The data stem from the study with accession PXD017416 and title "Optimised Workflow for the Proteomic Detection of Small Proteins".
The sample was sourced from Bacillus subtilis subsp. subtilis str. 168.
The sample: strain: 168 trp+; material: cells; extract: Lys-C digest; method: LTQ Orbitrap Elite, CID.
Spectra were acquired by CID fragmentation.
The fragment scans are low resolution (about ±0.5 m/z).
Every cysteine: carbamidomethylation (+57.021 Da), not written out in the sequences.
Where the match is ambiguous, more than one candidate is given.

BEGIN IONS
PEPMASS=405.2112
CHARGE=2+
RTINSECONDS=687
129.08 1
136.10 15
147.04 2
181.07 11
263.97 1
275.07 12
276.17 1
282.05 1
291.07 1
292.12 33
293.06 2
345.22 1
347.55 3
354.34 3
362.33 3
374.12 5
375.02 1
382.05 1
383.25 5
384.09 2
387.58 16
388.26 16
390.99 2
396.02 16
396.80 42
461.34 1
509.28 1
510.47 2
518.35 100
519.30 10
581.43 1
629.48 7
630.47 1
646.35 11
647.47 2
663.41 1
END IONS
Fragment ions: 147.04 -> y(1) +K, 518.35 -> y(5), 646.35 -> y(6) +Q, 292.12 -> b(2) +YQ, 629.48 -> y(6)-NH3, 275.07 -> b(2)-NH3, 396.02 -> prec-H2O^2, 519.30 -> y(5) iso1, 630.47 -> y(6)-NH3 iso1, 647.47 -> y(6) iso1
Rank 1: YQGNSIK
Confidence: almost certain
Mods: none
Elemental formula: C35H56N10O12
Theoretical neutral mass: 808.4079 Da
Error: -0.1 ppm
Share of listed intensity explained: 58%
Bonds covered: 3 of 6
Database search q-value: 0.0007
Protein: Major biofilm matrix component (tasA, P54507)
Measured neutral mass: 808.408 Da
Order taken from the database: G3-I6